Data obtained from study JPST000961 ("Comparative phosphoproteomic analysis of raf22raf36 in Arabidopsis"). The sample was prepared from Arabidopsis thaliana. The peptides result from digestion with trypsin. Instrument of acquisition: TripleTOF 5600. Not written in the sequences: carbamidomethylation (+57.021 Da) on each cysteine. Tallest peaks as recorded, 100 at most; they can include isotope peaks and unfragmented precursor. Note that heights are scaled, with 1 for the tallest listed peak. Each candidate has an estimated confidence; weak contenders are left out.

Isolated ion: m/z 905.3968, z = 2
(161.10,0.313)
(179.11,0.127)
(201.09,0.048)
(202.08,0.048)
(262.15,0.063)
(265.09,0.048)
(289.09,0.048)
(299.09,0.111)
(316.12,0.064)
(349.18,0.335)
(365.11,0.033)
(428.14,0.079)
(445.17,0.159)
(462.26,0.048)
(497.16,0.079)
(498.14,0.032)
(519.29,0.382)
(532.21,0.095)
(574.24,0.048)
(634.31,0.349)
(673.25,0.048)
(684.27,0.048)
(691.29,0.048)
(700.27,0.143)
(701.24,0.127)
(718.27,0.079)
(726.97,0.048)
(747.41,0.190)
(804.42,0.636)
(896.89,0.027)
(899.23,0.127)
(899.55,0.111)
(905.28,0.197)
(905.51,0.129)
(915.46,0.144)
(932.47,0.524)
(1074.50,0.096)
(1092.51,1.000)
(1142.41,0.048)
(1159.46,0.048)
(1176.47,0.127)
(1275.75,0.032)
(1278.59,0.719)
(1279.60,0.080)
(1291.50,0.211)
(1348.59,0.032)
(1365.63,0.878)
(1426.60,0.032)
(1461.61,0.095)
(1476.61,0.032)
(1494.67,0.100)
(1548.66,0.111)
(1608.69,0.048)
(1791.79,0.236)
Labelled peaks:
b2: 202.08
y2: 262.15
b3-NH3: 299.09
b3: 316.12
y3: 349.18
b4-NH3: 428.14
b4: 445.17
y4: 462.26
y5: 519.29
b5: 532.21
y6: 634.31
b6-H2O: 700.27
b6-NH3: 701.24
b6: 718.27
y7: 747.41
y8: 804.42
parent-NH3++: 896.89
y9-NH3: 915.46
y9: 932.47
y10-H2O: 1074.50
y10: 1092.51
b10-NH3: 1159.46
b10: 1176.47
y11: 1278.59
y11 isotope: 1279.60
b11: 1291.50
y12-NH3: 1348.59
y12: 1365.63
b13: 1461.61
y13: 1494.67
b14: 1548.66
y14: 1608.69
Peptide call: SNNESWCQGLDGLSSR (almost certain, 99%)
Chemical formula: C72H112N24O29S
Theoretical neutral mass: 1808.7748 Da
Precursor error: +2.4 ppm
Matched intensity: 79%
Bond coverage: 13 of 15
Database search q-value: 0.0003
Peptide ends: one end was not made by the enzyme